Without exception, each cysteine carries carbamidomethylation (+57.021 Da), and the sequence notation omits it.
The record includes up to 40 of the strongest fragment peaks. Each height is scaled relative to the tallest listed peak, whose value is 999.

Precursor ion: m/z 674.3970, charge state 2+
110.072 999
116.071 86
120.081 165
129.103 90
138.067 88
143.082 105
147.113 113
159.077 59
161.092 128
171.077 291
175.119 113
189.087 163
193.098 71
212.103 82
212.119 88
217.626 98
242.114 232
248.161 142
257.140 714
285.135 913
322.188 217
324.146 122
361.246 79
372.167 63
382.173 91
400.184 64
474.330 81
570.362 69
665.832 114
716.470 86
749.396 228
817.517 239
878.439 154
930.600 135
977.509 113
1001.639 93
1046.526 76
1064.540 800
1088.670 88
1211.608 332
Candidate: STASALTK(+114.04)LLTK
Match confidence: confident, 99%
Modifications: a diglycine remnant of ubiquitin on K8
Monoisotopic mass: 1346.7769 Da
Mass error: +1.9 ppm
Explained intensity: 26%
Protein match: E3 ubiquitin-protein ligase HUWE1 (HUWE1, Q7Z6Z7)
Protein positions: 1100-1111
Organism: Homo sapiens
Precursor neutral mass: 1346.779 Da
Order taken from the database: S1-T2
Interpreted peaks: y1 (147.113) | y2 (248.161) | y3 (361.246) | y4 (474.330) | y5 (716.470) | y6 (817.517) | y7 (930.600) | y8 (1001.639) | y9 (1088.670) | b2 (189.087) | y1-H2O (129.103) | b2-H2O (171.077) | b3-H2O (242.114) | b5-H2O (400.184) | a2 (161.092) | int LTK(+114.04)L (570.362)
Apparently also in the isolation window: HFSVEGQLEFR/2 at m/z 674.84, with y1 (175.119) | b2 (285.135) | y2 (322.188) | b3 (372.167) | y6 (749.396) | y7 (878.439) | y8 (977.509) | y9 (1064.540) | y10 (1211.608)

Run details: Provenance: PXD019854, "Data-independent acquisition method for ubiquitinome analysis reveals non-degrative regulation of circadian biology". Derived from Homo sapiens. Proteins were proteolysed with trypsin. Instrument: Q Exactive; fragmentation: HCD.